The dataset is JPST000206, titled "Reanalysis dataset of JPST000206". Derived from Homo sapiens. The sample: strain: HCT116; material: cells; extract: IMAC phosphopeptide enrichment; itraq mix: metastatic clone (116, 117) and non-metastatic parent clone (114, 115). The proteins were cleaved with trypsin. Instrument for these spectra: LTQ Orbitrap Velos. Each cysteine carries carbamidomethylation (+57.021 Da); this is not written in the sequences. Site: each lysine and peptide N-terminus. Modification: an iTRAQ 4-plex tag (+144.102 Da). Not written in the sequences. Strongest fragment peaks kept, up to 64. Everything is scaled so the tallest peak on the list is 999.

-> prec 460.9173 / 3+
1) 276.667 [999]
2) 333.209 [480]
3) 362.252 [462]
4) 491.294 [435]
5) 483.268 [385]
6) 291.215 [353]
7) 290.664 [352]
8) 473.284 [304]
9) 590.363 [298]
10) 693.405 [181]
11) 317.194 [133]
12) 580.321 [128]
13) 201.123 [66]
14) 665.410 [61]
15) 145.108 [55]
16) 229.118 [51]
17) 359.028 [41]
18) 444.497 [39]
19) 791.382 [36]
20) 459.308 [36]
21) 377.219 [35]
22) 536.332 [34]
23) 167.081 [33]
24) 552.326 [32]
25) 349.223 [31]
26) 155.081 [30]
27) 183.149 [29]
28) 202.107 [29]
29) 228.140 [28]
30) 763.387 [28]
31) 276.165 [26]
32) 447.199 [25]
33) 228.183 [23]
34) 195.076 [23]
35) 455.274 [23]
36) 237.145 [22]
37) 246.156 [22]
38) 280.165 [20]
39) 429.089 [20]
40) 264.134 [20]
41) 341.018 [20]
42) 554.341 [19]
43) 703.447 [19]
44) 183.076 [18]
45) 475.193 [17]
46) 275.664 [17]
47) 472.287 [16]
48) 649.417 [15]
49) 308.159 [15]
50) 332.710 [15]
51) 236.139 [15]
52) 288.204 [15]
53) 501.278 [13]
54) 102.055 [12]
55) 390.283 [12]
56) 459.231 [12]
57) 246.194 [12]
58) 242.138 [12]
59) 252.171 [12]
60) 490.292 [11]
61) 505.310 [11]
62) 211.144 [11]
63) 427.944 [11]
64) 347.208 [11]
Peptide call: TAPS(+79.97)PLVEAK (confident)
Chemical formula: C53[13C]6H102N13[15N]2O20P
Precursor mass error: -0.3 ppm
Share of listed intensity explained: 53%
Bonds covered: 7 of 9
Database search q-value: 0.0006
Organism: Homo sapiens
Measured neutral mass: 1379.730 Da
Residues the ladder does not order: P3-P5
Ions assigned: immonium E at 102.055; whole tag at 145.108; PL-CO internal at 183.149; VE-CO internal at 201.123; PL internal at 211.144; VE internal at 229.118; y(3)-H2O++ at 237.145; b(1)+ at 246.156; y(1)+ at 291.215; b(2)+ at 317.194; y(2)+ at 362.252; y(3)-H2O+ at 473.284; PS(+79.97)PL internal at 475.193; b(4)-H3PO4+ at 483.268; y(3)+ at 491.294; b(5)-H3PO4+ at 580.321; y(4)+ at 590.363; b(6)-H3PO4+ at 693.405; y(5)+ at 703.447; a(6)+ at 763.387; b(6)+ at 791.382